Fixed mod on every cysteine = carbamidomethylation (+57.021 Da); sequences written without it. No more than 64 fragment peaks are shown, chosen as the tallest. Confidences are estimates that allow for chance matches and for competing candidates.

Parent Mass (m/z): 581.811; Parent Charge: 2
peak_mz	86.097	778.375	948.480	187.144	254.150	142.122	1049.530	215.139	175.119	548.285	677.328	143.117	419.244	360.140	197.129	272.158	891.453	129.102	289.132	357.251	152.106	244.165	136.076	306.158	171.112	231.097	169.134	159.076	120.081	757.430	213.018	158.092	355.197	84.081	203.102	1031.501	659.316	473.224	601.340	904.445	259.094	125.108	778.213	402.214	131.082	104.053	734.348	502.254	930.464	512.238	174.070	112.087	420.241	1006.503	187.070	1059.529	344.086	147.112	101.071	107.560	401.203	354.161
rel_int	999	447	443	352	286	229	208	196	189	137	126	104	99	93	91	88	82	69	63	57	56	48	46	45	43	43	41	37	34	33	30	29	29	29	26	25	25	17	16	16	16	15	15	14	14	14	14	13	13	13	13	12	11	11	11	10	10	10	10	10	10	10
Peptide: ITGITEEIMR (prob. 0.99)
Matched intensity: 83%
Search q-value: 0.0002
Observed mass: 1161.607 Da
Annotation: 86.097: L/I immonium, 104.053: M immonium, 112.087: R-NH3 immonium, 131.082: int TG-CO, 143.117: int GI-CO, 158.092: y1-NH3+, 159.076: int TG, 171.112: int GI, 175.119: y1+, 187.144: a2+, 197.129: b2-H2O+, 203.102: int TE-CO, 215.139: b2+, 231.097: int TE, 244.165: a3+, 254.150: b3-H2O+, 259.094: int EE, 272.158: b3+, 289.132: y2-NH3+, 306.158: y2+, 360.140: int TEE, 401.203: int GITE, 402.214: y3-NH3+, 419.244: y3+, 473.224: int ITEE, 548.285: y4+, 659.316: y5-H2O+, 677.328: y5+, 778.375: y6+, 891.453: y7+, 930.464: y8-H2O+, 948.480: y8+, 1049.530: y9+

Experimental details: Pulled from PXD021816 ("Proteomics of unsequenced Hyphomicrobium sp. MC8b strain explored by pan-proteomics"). The biological material was derived from Hyphomicrobium sp. MC8b. Experimental condition: strain: MC8b; material: cells; medium: mineral minimal medium; time: exponential phase; genome: PRJEB40967. Proteins were subjected to digestion with trypsin. What were the spectra measured on? Q Exactive HF.